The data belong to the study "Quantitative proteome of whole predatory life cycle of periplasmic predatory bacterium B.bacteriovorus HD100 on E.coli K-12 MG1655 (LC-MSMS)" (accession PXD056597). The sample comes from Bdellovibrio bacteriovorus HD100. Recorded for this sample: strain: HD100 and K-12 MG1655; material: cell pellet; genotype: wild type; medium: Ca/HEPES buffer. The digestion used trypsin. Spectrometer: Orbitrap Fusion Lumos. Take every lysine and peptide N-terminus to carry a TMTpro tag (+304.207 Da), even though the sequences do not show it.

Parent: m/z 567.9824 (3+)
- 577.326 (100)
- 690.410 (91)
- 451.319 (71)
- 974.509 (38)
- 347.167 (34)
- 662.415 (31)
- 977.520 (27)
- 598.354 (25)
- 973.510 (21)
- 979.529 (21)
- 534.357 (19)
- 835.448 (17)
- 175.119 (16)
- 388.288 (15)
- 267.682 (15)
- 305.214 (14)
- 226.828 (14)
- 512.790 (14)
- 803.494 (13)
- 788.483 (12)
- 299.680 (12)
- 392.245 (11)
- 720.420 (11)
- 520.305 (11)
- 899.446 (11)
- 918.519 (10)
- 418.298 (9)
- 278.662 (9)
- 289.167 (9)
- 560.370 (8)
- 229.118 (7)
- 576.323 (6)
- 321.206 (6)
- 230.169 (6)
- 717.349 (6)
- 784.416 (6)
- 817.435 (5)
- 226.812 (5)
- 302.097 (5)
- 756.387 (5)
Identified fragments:
ion	m/z
y1	451.32
y2	598.35
y2 2+	299.68
y4	784.42
y5	899.45
b1	392.25
b2	520.31
b3	577.33
b4	690.41
b5	803.49
b6	918.52
y2-CH4SO	534.36
y2-CH4SO 2+	267.68
y4-CH4SO	720.42
y5-CH4SO	835.45
a4	662.42
int ID	229.12
int DGE	302.10
tag ion	305.21
Match: SQGLIDGEM[+15.9949]K (99%)
Modifications: oxidation on M9
Matched intensity: 63%
Bond coverage: 8 of 9
Measured neutral mass: 1700.925 Da
Order not shown by the fragments: G7-E8